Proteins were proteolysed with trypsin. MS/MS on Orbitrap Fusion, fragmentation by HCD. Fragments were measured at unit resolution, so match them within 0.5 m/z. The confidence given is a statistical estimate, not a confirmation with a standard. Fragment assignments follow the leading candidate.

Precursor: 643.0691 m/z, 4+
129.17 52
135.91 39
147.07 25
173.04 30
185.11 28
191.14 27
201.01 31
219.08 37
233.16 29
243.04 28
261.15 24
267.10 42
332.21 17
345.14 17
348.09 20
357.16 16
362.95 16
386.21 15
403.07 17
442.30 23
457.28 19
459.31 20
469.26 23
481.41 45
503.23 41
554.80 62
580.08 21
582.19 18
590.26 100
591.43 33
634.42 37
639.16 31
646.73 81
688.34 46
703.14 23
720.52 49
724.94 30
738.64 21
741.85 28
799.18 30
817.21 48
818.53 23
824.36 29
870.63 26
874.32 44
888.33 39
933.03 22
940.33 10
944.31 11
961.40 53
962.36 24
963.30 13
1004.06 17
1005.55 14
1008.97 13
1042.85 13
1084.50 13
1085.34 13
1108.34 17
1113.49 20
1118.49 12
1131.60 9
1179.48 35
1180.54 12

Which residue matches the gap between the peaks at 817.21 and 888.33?
Measured gap 71.12 versus residue mass 71.04: a match to alanine (A).

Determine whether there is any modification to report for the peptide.
No modification to report.

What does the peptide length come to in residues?
It has 23 residues.

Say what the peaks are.
147.07: y1
357.16: b3
481.41: y9++
503.23: y4
554.80: y10++
590.26: y11++
639.16: b11++
646.73: y12++
688.34: y6
720.52: y13++
817.21: b7
874.32: y8
888.33: b8
961.40: y9
962.36: y9 13C
1042.85: y19++
1108.34: y10
1179.48: y11
1180.54: y11 13C

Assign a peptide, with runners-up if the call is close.
* KVEEDDTANQFIAFSGEGQSLRK	99%

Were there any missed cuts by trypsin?
Cleavage did not occur after K1 and R22; the total is 2.

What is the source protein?
Ubiquitin recognition factor in ER-associated degradation protein 1 (ufd1.L, Q6INJ6), residues 280 to 302.

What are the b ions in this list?
b3, b7, b8 and b11.